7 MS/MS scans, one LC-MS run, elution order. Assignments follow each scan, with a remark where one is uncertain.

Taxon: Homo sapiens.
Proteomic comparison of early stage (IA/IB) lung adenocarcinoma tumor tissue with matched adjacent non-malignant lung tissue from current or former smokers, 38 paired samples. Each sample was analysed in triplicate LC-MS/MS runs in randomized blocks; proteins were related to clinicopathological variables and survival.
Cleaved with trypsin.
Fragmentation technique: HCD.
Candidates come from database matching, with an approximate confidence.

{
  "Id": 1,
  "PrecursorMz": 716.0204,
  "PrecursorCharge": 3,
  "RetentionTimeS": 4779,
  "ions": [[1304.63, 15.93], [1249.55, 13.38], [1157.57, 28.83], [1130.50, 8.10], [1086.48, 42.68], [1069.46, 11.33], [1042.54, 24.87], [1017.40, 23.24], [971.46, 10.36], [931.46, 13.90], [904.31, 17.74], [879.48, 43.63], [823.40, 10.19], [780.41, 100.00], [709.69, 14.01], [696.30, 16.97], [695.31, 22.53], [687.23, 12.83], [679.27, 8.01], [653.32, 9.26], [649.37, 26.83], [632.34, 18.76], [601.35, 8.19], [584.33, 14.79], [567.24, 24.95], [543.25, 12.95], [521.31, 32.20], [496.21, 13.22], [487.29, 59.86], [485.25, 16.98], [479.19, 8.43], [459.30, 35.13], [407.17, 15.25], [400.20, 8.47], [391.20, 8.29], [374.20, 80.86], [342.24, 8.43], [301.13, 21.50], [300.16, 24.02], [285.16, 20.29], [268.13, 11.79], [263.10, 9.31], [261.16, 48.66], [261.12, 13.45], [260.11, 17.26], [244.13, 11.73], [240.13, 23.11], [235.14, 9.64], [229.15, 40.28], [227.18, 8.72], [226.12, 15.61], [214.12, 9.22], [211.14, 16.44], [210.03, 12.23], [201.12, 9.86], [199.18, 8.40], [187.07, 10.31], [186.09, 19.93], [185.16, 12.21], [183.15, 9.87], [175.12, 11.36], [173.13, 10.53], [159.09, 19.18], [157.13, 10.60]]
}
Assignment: QGVNNAEKFDYVMQFLNK isolated at M+1 (prob. 0.90)
Observed mass: 2145.039 Da (M+1 peak)
Fragment matches: 261.16 -> y2 | 521.31 -> y4 | 649.37 -> y5 | 780.41 -> y6 | 879.48 -> y7 | 1042.54 -> y8 | 1157.57 -> y9 | 1304.63 -> y10 | 186.09 -> b2 | 285.16 -> b3 | 244.13 -> y2-NH3 | 632.34 -> y5-NH3 | 268.13 -> b3-NH3 | 496.21 -> b5-NH3 | 695.31 -> b7-H2O | 696.30 -> b7-NH3 | 823.40 -> b8-H2O | 971.46 -> b9-NH3 | 1086.48 -> b10-NH3 | 543.25 -> b10-H2O^2 | 1249.55 -> b11-NH3 | 709.69 -> prec-H2O^3 | 214.12 -> int(VN) | 260.11 -> int(MQ) | 263.10 -> int(FD) | 391.20 -> int(KFD) | 407.17 -> int(MQF)

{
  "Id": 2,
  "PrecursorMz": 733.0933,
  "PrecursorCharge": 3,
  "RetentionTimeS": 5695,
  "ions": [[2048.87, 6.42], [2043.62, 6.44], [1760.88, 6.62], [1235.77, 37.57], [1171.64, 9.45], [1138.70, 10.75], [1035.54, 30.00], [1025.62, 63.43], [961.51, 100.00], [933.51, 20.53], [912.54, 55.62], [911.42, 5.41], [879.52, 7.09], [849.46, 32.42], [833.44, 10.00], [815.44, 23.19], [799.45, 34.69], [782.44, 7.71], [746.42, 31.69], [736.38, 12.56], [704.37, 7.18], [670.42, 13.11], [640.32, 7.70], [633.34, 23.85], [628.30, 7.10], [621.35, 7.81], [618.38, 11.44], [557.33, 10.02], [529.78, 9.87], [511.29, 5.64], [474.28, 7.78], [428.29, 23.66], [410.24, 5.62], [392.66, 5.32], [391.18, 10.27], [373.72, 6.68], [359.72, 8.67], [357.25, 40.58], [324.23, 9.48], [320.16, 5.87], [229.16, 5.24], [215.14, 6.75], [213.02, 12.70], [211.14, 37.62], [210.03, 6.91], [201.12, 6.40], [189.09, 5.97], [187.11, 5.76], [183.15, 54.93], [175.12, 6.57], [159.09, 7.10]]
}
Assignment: SREIFLSQPILLELEAPLK isolated at M+1 (prob. 0.90)
Observed mass: 2196.258 Da (M+1 peak)
Fragment matches: 357.25 -> y3 | 428.29 -> y4 | 557.33 -> y5 | 670.42 -> y6 | 799.45 -> y7 | 912.54 -> y8 | 1025.62 -> y9 | 1138.70 -> y10 | 1235.77 -> y11 | 618.38 -> y11^2 | 633.34 -> b5 | 746.42 -> b6 | 373.72 -> b6^2 | 833.44 -> b7 | 961.51 -> b8 | 529.78 -> b9^2 | 1171.64 -> b10 | 782.44 -> y7-NH3 | 815.44 -> b7-H2O | 933.51 -> a8 | 183.15 -> int(PI-CO) | 201.12 -> int(LS) | 211.14 -> int(PI) | 324.23 -> int(PIL)

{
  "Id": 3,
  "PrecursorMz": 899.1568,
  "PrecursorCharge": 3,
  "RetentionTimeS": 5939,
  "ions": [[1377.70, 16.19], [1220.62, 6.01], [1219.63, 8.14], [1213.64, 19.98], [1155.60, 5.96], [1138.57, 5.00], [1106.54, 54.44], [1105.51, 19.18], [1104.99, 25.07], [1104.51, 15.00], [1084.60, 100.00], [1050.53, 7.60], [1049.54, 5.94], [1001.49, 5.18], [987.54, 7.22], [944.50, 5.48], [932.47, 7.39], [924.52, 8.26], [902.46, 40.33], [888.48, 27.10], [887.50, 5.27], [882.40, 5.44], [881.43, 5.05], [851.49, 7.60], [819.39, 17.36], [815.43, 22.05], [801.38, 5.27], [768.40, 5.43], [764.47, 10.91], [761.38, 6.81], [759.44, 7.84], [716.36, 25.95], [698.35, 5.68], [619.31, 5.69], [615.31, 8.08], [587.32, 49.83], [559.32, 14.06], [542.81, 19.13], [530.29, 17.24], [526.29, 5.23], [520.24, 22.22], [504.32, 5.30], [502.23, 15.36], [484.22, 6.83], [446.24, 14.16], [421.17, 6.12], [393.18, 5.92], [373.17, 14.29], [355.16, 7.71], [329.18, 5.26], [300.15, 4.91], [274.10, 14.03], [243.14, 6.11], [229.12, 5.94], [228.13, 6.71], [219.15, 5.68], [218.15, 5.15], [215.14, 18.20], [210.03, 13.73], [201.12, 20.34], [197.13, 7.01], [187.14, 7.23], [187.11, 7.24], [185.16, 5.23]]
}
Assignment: SMSLTLQSPPIITLEPVETVINAGGK (prob. 0.90)
Observed mass: 2694.449 Da
Fragment matches: 446.24 -> y5 | 559.32 -> y6 | 759.44 -> y8 | 888.48 -> y9 | 987.54 -> y10 | 1084.60 -> y11 | 542.81 -> y11^2 | 1213.64 -> y12 | 924.52 -> y18^2 | 520.24 -> b5 | 761.38 -> b7 | 1155.60 -> b11 | 187.11 -> y2-NH3 | 502.23 -> b5-H2O | 615.31 -> b6-H2O | 1138.57 -> b11-NH3 | 329.18 -> int(LQS)

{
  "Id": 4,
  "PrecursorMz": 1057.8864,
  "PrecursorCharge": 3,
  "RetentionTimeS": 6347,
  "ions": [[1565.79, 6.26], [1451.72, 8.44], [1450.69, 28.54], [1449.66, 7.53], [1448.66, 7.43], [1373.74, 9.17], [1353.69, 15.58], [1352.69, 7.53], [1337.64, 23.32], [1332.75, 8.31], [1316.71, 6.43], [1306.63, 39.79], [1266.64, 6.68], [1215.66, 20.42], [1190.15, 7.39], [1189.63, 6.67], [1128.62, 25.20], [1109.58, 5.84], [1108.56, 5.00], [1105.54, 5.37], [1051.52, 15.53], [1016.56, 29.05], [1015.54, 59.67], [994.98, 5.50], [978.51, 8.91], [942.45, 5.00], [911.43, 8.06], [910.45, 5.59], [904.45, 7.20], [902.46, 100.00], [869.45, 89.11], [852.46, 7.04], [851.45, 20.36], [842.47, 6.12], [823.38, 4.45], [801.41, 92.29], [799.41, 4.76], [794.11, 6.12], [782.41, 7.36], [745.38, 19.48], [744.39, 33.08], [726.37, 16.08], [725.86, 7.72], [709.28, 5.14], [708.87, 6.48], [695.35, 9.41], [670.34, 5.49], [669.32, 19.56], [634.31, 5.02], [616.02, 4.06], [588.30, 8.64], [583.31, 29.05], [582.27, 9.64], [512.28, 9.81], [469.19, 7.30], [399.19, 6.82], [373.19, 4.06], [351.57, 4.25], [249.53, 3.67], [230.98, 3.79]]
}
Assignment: VGPGLTLC[+57.0215]AKGC[+57.0215]AAILDTGTSLITGPTEEIR (prob. 0.90)
Observed mass: 3170.637 Da
Fragment matches: 744.39 -> y6 | 801.41 -> y7 | 902.46 -> y8 | 1015.54 -> y9 | 1128.62 -> y10 | 1215.66 -> y11 | 1316.71 -> y12 | 1373.74 -> y13 | 869.45 -> b9 | 726.37 -> y6-H2O | 851.45 -> b9-H2O | 634.31 -> b13-H2O^2 | 670.34 -> b14-NH3^2 | 1451.72 -> b15-H2O

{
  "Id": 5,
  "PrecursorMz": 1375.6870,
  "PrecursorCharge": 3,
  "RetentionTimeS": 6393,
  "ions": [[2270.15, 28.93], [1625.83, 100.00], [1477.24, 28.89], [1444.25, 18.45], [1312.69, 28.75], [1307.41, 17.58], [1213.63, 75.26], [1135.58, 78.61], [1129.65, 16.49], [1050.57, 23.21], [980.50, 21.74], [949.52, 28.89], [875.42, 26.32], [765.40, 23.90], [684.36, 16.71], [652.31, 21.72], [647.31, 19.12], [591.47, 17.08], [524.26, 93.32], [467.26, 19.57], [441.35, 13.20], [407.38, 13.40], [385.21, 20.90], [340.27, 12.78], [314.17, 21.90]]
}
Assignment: ALEAFDLDPAQWGVNVQPYSGSPANLAVYTALLQPHDR isolated at M+1 (prob. 0.50); or ALEAFDLDPAQ[+0.9840]WGVNVQPYSGSPANLAVYTALLQPHDR (prob. 0.25); or ALEAFDLDPAQWGVN[+0.9840]VQPYSGSPANLAVYTALLQPHDR (prob. 0.05); or ALEAFDLDPAQWGVNVQ[+0.9840]PYSGSPANLAVYTALLQPHDR (prob. 0.05)
Observed mass: 4124.039 Da (M+1 peak)
Fragment matches (first sequence): 524.26 -> y4 | 652.31 -> y5 | 765.40 -> y6 | 949.52 -> y8 | 1050.57 -> y9 | 1213.63 -> y10 | 1312.69 -> y11 | 2270.15 -> y21 | 1135.58 -> y21^2 | 1477.24 -> y27^2 | 314.17 -> b3 | 385.21 -> b4 | 647.31 -> b6 | 875.42 -> b8 | 467.26 -> int(PANLA)

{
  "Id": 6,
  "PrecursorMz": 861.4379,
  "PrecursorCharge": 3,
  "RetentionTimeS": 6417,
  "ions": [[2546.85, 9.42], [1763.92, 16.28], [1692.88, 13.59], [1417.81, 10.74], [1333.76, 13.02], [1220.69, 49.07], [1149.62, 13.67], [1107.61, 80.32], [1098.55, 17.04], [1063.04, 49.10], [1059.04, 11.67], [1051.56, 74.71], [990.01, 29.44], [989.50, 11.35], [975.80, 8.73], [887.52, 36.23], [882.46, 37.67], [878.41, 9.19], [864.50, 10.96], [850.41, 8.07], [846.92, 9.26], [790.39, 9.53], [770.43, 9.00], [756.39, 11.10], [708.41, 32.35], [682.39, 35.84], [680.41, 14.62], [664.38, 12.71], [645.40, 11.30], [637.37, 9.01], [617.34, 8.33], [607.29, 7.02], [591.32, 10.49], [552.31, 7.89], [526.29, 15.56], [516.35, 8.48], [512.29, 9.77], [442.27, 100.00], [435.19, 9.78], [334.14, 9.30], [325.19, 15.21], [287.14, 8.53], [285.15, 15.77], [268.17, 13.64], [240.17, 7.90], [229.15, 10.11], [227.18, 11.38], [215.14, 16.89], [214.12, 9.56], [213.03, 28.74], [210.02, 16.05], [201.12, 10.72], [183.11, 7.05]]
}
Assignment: VGQTAFDVADEDILGYLEELQKK isolated at M+1 (prob. 0.90)
Observed mass: 2581.292 Da (M+1 peak)
Fragment matches: 516.35 -> y4 | 645.40 -> y5 | 887.52 -> y7 | 1107.61 -> y9 | 1220.69 -> y10 | 1333.76 -> y11 | 1692.88 -> y14 | 1763.92 -> y15 | 882.46 -> y15^2 | 989.50 -> y17^2 | 1063.04 -> y18^2 | 1098.55 -> y19^2 | 285.15 -> b3 | 287.14 -> int(GQT) | 334.14 -> int(AFD) | 435.19 -> int(TAFD)

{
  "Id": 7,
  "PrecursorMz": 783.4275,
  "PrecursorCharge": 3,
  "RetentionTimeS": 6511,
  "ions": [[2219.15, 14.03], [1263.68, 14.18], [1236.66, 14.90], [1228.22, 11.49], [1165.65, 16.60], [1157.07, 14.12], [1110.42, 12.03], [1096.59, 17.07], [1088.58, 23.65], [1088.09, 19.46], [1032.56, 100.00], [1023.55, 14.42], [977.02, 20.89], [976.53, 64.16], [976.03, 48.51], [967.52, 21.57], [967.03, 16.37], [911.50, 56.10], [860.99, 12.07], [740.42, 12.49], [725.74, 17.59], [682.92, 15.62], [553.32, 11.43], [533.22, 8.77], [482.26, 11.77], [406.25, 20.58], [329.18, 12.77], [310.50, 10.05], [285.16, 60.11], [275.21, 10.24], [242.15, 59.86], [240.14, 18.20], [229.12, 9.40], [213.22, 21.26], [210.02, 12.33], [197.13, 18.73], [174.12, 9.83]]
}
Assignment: [+43.0058]-LQLETEIEALKEELLFMKK (prob. 0.99)
Observed mass: 2347.261 Da
Fragment matches: 275.21 -> y2 | 406.25 -> y3 | 553.32 -> y4 | 1165.65 -> y9 | 860.99 -> y14^2 | 911.50 -> y15^2 | 976.03 -> y16^2 | 1032.56 -> y17^2 | 1096.59 -> y18^2 | 285.16 -> b2 | 967.03 -> y16-H2O^2 | 967.52 -> y16-NH3^2 | 1023.55 -> y17-H2O^2 | 1088.09 -> y18-NH3^2 | 242.15 -> int(QL) | 976.53 -> y16^2+i